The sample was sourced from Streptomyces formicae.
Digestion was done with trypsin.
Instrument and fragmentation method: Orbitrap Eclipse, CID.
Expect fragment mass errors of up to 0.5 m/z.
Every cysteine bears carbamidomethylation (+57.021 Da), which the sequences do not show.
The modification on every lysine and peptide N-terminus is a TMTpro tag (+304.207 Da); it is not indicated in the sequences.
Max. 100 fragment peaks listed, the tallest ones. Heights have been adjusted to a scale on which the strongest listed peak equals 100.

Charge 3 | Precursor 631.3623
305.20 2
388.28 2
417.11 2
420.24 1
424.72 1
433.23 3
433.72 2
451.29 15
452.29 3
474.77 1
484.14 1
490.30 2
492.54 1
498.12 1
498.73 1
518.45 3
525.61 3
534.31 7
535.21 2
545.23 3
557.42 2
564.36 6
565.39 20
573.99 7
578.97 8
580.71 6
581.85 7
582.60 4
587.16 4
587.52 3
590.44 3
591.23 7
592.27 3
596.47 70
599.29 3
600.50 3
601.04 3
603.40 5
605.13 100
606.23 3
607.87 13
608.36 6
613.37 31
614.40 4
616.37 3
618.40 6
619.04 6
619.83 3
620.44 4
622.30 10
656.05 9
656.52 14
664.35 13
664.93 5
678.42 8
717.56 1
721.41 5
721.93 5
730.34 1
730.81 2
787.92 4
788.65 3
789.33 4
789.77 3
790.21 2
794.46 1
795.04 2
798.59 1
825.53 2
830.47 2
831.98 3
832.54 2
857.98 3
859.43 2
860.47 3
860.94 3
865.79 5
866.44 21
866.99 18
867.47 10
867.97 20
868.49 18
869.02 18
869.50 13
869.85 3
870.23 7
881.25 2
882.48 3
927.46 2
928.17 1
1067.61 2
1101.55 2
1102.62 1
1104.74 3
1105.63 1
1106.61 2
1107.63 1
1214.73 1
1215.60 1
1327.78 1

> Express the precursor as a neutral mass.
Take the m/z, subtract 1.00728, multiply what remains by 3, and you get 1891.065 Da.

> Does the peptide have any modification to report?
No.

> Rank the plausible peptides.
RFQEMAFLNK, probability 0.99

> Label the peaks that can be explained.
451.29 y1, 565.39 y2, 678.42 y3, 825.53 y4, 578.97 y7²⁺, 608.36 b2, 1067.61 b6, 534.31 b6²⁺, 607.87 b7²⁺, 664.35 b8²⁺, 721.41 b9²⁺, 590.44 b2-H2O, 452.29 y1+i

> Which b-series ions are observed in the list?
b2, b6, b7, b8 and b9.

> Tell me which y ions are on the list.
y1, y2, y3, y4 and y7.